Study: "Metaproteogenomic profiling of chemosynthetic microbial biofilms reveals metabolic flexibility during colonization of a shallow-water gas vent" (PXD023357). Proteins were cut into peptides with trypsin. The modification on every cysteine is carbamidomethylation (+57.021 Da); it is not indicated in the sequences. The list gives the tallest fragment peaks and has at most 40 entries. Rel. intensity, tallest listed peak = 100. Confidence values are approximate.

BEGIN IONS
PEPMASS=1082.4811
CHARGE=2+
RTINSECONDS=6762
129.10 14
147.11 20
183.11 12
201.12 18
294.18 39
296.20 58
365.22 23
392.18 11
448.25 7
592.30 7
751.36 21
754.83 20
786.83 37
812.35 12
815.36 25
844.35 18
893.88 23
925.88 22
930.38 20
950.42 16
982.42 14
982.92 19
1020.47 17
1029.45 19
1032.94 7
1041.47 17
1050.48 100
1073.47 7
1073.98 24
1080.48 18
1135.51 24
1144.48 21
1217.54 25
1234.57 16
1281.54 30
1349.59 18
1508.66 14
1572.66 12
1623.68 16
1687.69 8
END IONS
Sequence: VTLYDGSFHDVDSSEM[+15.9949]AFK
Reliability: 0.99
Elemental formula: C95H138N22O34S
Theoretical neutral mass: 2162.9467 Da
Precursor mass error: +0.5 ppm
Explained intensity: 95%
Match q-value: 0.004
Precursor neutral mass: 2162.948 Da
Order not shown by the fragments: G6-F8, S13-M16
Interpreted peaks: y1 147.11, y2 294.18, y3 365.22, y7 815.36, y8 930.38, y9 1029.45, y10 1144.48, y11 1281.54, y14 1572.66, y14^2 786.83, y15 1687.69, y15^2 844.35, y16^2 925.88, y17^2 982.42, y18^2 1032.94, b2 201.12, b5 592.30, b9 1020.47, b10 1135.51, b11 1234.57, b12 1349.59, y1-H2O 129.10, y4-CH4SO 448.25, y7-CH4SO 751.36, y10-CH4SO 1080.48, y11-CH4SO 1217.54, y14-CH4SO 1508.66, y14-CH4SO^2 754.83, y15-CH4SO 1623.68, y15-CH4SO^2 812.35, y16-CH4SO^2 893.88, y17-CH4SO^2 950.42, b2-H2O 183.11, b3-H2O 296.20, precursor-CH4SO^2 1050.48, precursor-H2O^2 1073.47, internal LYD 392.18, y17^2+i 982.92